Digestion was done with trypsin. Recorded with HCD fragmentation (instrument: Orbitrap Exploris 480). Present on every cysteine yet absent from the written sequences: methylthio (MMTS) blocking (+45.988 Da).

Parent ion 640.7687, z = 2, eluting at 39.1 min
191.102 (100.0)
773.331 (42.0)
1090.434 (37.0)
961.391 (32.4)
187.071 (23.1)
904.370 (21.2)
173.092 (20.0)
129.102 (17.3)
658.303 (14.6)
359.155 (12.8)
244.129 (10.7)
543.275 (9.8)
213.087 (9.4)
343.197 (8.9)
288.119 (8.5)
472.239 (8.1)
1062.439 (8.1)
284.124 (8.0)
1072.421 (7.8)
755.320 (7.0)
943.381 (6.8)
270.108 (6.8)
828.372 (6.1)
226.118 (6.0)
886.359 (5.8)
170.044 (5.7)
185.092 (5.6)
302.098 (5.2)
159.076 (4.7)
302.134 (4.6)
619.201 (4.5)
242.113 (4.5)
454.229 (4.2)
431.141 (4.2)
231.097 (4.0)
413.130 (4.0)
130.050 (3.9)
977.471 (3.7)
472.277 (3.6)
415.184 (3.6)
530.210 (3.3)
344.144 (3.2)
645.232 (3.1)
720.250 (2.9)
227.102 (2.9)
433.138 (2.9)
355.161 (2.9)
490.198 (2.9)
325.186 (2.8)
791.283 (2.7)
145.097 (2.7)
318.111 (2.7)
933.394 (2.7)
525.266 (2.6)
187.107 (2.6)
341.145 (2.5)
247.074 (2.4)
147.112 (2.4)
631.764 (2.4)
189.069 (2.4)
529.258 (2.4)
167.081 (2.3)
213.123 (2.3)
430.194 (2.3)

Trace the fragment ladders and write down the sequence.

Precursor neutral mass is 1279.523 Da (m/z 640.7687, charge state 2+).

From the N-terminus, the b series, with one proton (1.007) as its origin:
b2 244.129: +243.122 = maybe D + K, or R + S; order not shown
b3 343.197: +99.068 = V
b4 472.239: +129.042 = E
b5 543.275: +71.036 = A
b6 658.303: +115.028 = D
b7 773.331: +115.028 = D
b8 904.370: +131.039 = M
b9 961.391: +57.021 = G
b10 1090.434: +129.043 = E
Step from the final b ion to the whole peptide (MH+ - H2O): 172.09 = maybe A + T; order not shown

Result: (243.122 Da)VEADDMGE(172.09 Da), incomplete where a mass is shown.

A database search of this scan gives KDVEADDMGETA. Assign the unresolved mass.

Gap 243.122 -> KD (243.122)
Gap 172.09 -> TA (172.085)
Calculated mass 1279.524 Da; observed 1279.523 Da.

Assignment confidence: 0.99
Assigned peaks: 191.102 = y(2)+ | 244.129 = b(2)+ | 343.197 = b(3)+ | 472.239 = b(4)+ | 543.275 = b(5)+ | 658.303 = b(6)+ | 773.331 = b(7)+ | 904.370 = b(8)+ | 961.391 = b(9)+ | 1090.434 = b(10)+ | 173.092 = y(2)-H2O+ | 302.134 = y(3)-H2O+ | 359.155 = y(4)-H2O+ | 490.198 = y(5)-H2O+ | 720.250 = y(7)-H2O+ | 791.283 = y(8)-H2O+ | 226.118 = b(2)-H2O+ | 227.102 = b(2)-NH3+ | 325.186 = b(3)-H2O+ | 454.229 = b(4)-H2O+ | 525.266 = b(5)-H2O+ | 755.320 = b(7)-H2O+ | 886.359 = b(8)-H2O+ | 943.381 = b(9)-H2O+ | 1072.421 = b(10)-H2O+ | 933.394 = a(9)+ | 1062.439 = a(10)+ | 631.764 = parent-H2O++ | 159.076 = internal-AD-CO | 187.071 = internal-AD | 189.069 = internal-MG | 213.087 = internal-ET-H2O | 231.097 = internal-ET | 247.074 = internal-DM | 270.108 = internal-GET-H2O | 288.119 = internal-GET | 302.098 = internal-ADD | 318.111 = internal-MGE | 344.144 = internal-DVE | 415.184 = internal-DVEA | 431.141 = internal-EADD | 433.138 = internal-ADDM